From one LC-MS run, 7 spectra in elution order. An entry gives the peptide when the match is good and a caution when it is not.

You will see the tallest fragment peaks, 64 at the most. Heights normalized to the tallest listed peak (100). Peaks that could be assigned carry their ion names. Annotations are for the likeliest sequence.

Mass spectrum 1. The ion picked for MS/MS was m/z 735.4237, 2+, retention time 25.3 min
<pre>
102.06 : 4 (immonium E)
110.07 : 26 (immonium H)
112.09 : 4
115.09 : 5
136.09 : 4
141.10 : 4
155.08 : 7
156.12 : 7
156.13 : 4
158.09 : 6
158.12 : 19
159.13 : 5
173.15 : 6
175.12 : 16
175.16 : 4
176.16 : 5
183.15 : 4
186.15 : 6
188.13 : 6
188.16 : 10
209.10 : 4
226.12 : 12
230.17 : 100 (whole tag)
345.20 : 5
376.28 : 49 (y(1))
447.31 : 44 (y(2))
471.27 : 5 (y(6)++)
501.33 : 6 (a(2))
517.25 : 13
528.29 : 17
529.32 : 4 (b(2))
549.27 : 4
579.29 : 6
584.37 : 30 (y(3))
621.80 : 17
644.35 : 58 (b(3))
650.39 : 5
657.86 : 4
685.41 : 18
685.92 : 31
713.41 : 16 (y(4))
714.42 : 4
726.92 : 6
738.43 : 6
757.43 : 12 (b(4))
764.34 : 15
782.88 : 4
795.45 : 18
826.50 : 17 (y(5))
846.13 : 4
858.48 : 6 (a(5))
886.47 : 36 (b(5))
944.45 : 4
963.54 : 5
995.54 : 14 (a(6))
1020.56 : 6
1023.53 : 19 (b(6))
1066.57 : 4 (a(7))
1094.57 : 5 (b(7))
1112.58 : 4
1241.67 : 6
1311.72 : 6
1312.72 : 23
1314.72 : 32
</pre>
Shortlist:
1. [TMT6plex]-AK[Succinyl]DIEHAK[TMT6plex] (90%)
PTMs: a TMT 6/10/11-plex tag on the N-terminus, succinylation on K2 and a TMT 6/10/11-plex tag on K8; Bond coverage: 6 of 7; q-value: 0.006; Order not fixed by the main ion series: A1-K2

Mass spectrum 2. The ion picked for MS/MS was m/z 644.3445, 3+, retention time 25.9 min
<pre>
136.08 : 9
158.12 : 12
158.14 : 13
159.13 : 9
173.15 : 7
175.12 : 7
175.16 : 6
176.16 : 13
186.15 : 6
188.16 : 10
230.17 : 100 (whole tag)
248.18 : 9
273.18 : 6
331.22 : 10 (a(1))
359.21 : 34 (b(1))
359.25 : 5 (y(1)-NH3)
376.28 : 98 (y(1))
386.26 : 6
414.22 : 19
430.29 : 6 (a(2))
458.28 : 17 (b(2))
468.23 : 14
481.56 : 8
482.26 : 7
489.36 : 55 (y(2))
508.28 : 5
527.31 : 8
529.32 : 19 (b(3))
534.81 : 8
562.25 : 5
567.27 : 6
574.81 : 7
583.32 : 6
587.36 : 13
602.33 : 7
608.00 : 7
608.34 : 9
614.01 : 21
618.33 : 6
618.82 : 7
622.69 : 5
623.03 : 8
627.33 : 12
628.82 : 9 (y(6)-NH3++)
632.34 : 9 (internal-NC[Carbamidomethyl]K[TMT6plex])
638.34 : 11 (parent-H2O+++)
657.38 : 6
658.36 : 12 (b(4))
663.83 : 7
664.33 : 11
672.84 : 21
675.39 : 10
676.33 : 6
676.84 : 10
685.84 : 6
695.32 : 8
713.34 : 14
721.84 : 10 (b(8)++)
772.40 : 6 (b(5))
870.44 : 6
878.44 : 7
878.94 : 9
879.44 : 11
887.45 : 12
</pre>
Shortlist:
1. [TMT6plex]-EVAENC[Carbamidomethyl]K[TMT6plex]DIK[TMT6plex], carrying a calcium ion in place of two protons (+37.947 Da) at an undetermined site (90%)

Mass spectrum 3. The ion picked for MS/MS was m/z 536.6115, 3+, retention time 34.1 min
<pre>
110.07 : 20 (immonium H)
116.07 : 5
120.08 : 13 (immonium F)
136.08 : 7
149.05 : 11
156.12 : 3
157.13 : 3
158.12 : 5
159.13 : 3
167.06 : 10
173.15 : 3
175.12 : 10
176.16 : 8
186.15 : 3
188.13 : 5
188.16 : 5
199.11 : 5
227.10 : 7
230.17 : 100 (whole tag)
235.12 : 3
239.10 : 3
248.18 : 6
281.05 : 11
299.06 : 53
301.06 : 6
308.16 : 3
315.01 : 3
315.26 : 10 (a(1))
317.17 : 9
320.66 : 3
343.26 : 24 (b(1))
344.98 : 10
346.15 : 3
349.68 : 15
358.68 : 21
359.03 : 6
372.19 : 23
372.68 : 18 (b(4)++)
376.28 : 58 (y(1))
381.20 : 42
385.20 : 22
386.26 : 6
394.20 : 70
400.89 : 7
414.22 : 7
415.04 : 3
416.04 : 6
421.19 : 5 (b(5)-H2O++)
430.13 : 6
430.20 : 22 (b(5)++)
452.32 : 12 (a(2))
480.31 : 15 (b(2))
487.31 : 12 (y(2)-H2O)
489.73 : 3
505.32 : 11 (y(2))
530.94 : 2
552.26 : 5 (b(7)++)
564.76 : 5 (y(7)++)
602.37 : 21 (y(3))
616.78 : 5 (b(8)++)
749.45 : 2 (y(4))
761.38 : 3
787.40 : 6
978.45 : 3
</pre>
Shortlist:
1. [TMT6plex]-LHPEDFPEK[TMT6plex] and a calcium ion in place of two protons (+37.947 Da), position not fixed by the fragments (90%)

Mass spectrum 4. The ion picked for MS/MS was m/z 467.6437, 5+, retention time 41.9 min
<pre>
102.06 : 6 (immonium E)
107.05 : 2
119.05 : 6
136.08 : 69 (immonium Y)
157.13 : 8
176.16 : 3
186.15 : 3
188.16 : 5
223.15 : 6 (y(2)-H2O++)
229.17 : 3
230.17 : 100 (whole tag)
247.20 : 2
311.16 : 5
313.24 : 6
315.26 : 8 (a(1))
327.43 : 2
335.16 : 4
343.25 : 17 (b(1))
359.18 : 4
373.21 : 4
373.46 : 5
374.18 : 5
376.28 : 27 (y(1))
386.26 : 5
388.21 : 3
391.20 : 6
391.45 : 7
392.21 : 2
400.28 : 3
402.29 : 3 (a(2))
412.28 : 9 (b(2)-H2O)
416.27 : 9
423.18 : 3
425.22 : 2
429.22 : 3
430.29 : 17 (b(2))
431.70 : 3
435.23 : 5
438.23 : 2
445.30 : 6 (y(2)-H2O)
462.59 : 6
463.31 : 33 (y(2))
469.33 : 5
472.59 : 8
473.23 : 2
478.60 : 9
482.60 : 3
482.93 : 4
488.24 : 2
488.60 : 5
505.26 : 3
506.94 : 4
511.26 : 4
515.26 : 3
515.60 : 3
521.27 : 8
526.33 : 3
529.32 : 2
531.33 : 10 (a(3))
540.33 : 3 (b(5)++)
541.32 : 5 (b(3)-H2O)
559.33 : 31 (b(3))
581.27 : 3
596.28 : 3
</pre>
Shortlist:
1. [TMT6plex]-LSEYK[TMT6plex]SELDYM[Oxidation]SK[TMT6plex] with a calcium ion in place of two protons (+37.947 Da) (unlocalised) (90%)

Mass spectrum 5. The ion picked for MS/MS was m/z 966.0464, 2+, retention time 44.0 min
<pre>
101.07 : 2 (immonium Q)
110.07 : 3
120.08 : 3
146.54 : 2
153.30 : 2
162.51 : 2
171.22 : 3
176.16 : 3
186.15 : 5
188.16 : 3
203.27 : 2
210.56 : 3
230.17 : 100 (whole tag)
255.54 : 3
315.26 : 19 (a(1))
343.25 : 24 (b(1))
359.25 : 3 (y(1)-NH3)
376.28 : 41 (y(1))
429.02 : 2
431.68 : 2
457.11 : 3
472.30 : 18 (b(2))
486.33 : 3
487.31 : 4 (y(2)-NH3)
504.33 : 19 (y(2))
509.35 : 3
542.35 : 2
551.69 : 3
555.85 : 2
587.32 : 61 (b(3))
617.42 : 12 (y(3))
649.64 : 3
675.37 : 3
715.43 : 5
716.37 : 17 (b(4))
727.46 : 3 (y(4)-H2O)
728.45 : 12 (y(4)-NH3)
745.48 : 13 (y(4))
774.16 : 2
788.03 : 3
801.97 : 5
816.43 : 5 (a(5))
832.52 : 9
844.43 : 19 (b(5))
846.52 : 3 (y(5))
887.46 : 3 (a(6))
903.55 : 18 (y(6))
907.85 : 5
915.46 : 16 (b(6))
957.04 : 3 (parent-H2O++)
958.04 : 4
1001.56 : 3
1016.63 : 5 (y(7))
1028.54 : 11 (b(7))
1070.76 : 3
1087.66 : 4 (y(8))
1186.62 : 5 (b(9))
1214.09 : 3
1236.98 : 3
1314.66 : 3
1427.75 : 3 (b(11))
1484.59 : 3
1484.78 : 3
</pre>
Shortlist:
1. [TMT6plex]-IEDEQAIGTQLQK[TMT6plex] (75%)
2. anything else (25%)

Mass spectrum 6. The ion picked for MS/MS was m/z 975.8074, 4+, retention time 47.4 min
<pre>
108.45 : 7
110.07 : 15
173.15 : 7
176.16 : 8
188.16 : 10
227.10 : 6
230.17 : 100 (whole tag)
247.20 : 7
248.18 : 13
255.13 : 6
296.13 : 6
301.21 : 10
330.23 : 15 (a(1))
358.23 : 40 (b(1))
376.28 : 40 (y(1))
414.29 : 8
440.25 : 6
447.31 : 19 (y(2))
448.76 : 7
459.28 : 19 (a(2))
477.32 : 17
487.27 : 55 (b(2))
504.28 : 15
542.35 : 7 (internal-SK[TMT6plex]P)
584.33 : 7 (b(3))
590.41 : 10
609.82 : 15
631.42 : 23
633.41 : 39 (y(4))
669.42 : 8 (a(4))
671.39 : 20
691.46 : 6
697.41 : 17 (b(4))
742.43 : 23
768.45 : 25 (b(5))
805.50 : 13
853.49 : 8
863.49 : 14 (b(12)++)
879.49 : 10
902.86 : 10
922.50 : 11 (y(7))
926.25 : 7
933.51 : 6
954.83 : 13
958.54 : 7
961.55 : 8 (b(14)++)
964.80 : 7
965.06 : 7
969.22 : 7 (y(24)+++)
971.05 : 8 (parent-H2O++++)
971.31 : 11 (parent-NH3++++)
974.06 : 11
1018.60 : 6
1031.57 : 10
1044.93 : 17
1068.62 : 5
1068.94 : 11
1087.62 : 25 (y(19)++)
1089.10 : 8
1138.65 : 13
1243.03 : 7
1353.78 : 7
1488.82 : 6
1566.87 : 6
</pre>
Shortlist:
1. [TMT6plex]-QEPIAPESISSK[TMT6plex]PVIVTGLRDTTVSSDSVAK[TMT6plex] isolated at M+1 (90%)
PTMs: a TMT 6/10/11-plex tag on the N-terminus, a TMT 6/10/11-plex tag on K12 and a TMT 6/10/11-plex tag on K31; Bond coverage: 12 of 30; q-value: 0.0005; Order not fixed by the main ion series: P6-E7, S8-K12, P13-V14, I15-V24, S25-D27, S28-V29

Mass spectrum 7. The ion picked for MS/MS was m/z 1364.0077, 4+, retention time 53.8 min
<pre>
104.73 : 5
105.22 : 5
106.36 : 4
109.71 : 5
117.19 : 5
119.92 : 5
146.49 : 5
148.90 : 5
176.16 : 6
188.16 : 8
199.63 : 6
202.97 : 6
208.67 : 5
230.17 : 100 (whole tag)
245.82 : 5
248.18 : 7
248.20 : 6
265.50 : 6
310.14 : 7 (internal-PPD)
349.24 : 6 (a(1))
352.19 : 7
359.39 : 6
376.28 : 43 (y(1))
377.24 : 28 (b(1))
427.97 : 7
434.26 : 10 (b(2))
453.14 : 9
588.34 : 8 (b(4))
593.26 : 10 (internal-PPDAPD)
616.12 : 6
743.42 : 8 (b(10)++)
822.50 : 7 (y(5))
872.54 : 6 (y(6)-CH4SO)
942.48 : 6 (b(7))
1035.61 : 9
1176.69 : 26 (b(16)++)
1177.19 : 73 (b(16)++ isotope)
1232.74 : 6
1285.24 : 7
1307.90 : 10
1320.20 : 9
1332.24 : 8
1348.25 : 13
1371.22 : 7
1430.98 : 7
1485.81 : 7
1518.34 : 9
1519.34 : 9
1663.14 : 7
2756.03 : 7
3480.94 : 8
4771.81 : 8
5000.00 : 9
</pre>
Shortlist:
1. [TMT6plex]-FGPGPPC[Carbamidomethyl]VSK[TMT6plex]PLLAK[TMT6plex]DPFEPPDAPDK[TMT6plex]PIVEDVTSNSM[Oxidation]LVK[TMT6plex] isolated at M+2 (40%)
2. [TMT6plex]-FGPGPPC[Carbamidomethyl]VSK[TMT6plex]PLLAK[TMT6plex]DPFEPPDAPDK[TMT6plex]PIVEDVTSN[Deamidated]SM[Oxidation]LVK[TMT6plex] isolated at M+1 (20%)
3. anything else (40%)
The 1 Da shift has two readings: isotope or deamidation.

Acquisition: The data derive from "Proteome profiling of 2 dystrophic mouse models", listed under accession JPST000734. Sample origin: Mus musculus. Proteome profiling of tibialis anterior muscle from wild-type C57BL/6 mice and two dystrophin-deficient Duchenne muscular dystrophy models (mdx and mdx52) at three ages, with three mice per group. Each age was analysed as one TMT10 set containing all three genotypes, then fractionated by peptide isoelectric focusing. Sample conditions: strain: C57BL/6 background; material: tibialis anterior muscle; health: mixed: healthy and Duchenne muscular dystrophy models; time: 80 weeks of age; multiplexed genotypes: wild type, mdx, mdx52 (3 mice each); fraction: IEF fraction 61. Enzyme: trypsin. Fragmentation by HCD; spectra measured on Q Exactive.